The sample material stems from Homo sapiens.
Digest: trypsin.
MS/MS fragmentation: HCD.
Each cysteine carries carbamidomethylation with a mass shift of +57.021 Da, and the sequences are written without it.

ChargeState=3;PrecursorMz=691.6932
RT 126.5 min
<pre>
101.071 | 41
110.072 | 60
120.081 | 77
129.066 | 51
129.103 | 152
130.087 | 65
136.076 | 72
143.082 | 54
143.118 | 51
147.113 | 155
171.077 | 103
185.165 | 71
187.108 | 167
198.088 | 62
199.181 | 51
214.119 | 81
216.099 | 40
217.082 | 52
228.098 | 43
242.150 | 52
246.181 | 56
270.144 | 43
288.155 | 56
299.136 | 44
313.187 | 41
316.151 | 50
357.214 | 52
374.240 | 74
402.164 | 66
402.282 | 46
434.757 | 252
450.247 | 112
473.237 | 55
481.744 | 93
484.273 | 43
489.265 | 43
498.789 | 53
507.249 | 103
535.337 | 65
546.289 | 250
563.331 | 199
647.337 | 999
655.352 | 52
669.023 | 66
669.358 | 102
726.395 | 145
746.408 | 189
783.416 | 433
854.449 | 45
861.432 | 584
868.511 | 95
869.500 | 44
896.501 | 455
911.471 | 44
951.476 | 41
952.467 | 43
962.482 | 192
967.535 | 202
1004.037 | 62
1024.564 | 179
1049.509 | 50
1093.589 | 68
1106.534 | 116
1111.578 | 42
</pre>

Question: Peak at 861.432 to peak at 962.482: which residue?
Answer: The peaks are 101.050 apart, matching threonine (T) with residue mass 101.048.

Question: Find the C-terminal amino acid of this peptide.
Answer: That is lysine (K).

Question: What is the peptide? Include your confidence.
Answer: AGIAHLYGIAGSTN(deam)VTGDQVK
How sure: very strong, 99%

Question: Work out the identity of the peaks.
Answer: 101.071 [a2], 110.072 [immonium H], 129.066 [b2], 129.103 [y1-H2O], 130.087 [y1-NH3], 136.076 [immonium Y], 147.113 [y1], 198.088 [int(AGS-H2O)], 216.099 [int(AGS)], 217.082 [int(TN(deam))], 242.150 [b3], 246.181 [y2], 313.187 [b4], 316.151 [int(TN(deam)V)], 357.214 [y3-NH3], 374.240 [y3], 402.164 [int(TGDQ)], 450.247 [b5], 481.744 [y9++], 484.273 [b10++], 489.265 [y4], 535.337 [a6], 546.289 [y5], 563.331 [b6], 647.337 [y6], 726.395 [b7], 746.408 [y7], 783.416 [b8], 861.432 [y8], 868.511 [a9], 896.501 [b9], 962.482 [y9], 967.535 [b10], 1024.564 [b11], 1049.509 [y10], 1093.589 [b12-H2O], 1106.534 [y11]

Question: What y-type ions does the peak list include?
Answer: y1, y2, y3, y4, y5, y6, y7, y8, y9, y10 and y11.

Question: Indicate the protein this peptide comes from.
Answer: Fructose-1,6-bisphosphatase 1 (FBP1, P09467), residues 52 to 72.

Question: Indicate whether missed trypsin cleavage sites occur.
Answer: Missed cleavages: none.

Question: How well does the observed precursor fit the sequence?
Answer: The error is +1.9 ppm, given a calculated m/z of 691.6919.